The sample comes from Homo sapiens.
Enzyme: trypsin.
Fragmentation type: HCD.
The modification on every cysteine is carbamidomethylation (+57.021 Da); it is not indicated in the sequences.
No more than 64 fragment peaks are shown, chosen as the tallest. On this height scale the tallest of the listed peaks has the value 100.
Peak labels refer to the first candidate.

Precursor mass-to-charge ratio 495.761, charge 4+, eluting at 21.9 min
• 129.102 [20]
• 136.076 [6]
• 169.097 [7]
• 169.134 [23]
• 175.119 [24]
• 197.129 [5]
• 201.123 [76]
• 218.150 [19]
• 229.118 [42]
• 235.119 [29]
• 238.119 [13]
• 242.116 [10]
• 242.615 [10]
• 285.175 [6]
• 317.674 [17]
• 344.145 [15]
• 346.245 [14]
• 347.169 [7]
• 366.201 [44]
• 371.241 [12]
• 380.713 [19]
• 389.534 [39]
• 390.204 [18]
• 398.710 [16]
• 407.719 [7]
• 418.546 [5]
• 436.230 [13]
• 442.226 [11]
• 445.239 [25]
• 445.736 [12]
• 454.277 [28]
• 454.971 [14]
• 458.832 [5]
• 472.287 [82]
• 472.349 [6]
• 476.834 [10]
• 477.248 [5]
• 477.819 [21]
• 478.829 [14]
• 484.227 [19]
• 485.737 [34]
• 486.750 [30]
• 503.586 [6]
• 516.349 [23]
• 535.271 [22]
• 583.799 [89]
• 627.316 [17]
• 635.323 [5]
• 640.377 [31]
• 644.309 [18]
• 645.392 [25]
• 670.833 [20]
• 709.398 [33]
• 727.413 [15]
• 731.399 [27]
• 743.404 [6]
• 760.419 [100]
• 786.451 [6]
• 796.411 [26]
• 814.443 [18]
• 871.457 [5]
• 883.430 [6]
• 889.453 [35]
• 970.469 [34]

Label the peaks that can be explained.
y1 +R 175.119, y3 +GD 347.169, y4 +H 484.227, y4++ 242.615, y7 +PSK 796.411, y7++ 398.710, y8 +S 883.430, y8++ 442.226, y9 +S 970.469, y9++ 485.737, y10++ +V 535.271, y11++ +P 583.799, y11+++ 389.534, y12++ +S 627.316, y12+++ 418.546, y13++ +S 670.833, y15+++ +PA 503.586, b3 +RTL 371.241, b4 +T 472.287, b5++ +P 285.175, b6 +A 640.377, b7 +S 727.413, b8 +S 814.443, b8++ 407.719, b4-H2O 454.277, b7-H2O 709.398, a8 786.451, PA internal 169.097, PV-CO internal 169.134, PV internal 197.129

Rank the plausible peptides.
RTLTPASSPVSSPSKHGDR - confident, 99%